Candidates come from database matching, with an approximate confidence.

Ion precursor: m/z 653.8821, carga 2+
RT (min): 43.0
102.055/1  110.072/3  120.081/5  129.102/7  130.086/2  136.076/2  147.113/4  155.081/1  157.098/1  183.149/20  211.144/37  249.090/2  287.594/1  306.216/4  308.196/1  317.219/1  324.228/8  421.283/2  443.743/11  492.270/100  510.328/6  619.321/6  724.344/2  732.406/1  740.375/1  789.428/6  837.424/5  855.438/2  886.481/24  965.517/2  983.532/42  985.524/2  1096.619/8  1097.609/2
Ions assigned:
mz,ion
492.27,y11^2
983.53,y11
211.14,b2
886.48,y10
183.15,a2
443.74,y10^2
324.23,b3
1096.62,y12
129.10,y1-H2O
789.43,y9
619.32,y7
306.22,b3-H2O
147.11,y1
421.28,b4
130.09,y1-NH3
308.20,internal PLP
732.41,y8
155.08,internal PG
317.22,y3
Proposed sequence: LPLPPGIGGGMGLK (99%)
Mods: none; Molecular formula: C60H103N15O15S; Precursor mass error: +1.4 ppm; Matched intensity: 89%; Protein: HTH La-type RNA-binding domain-containing protein (NEZAVI_LOCUS5205, A0A9P0H3S8); Location: 244-257; Order taken from the database: L1-P2, G8-M11, G12-L13

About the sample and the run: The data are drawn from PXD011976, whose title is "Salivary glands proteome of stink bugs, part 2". The biological material was derived from Nezara viridula. Sample details: material: salivary glands; sex and stage: mature female; extract: soluble protein extract, trypsin digest. The peptides result from digestion with trypsin. Instrument = Q Exactive Plus.